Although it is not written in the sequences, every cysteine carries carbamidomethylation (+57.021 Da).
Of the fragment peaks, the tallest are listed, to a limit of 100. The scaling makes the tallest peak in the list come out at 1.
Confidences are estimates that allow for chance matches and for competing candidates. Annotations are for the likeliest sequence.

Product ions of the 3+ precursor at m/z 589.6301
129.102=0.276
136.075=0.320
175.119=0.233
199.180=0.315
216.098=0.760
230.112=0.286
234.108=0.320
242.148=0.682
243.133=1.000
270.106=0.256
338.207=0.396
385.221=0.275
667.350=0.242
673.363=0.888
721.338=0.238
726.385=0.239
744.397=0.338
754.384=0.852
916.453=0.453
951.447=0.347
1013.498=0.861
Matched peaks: y1 +R 175.119, y6 673.363, y7 +A 744.397, y9 +GD 916.453, y10 +P 1013.498, b3 +LRD 385.221, b6 +PNA 667.350, b7 +S 754.384, y7-H2O 726.385, int. PGD 270.106
Top candidate: LRDPNASPGDAGEQAIR (prob. 90%)
Explained intensity: 48%
Bonds covered: 7 of 16

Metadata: The protease used was trypsin. The spectra were recorded on Q Exactive Plus.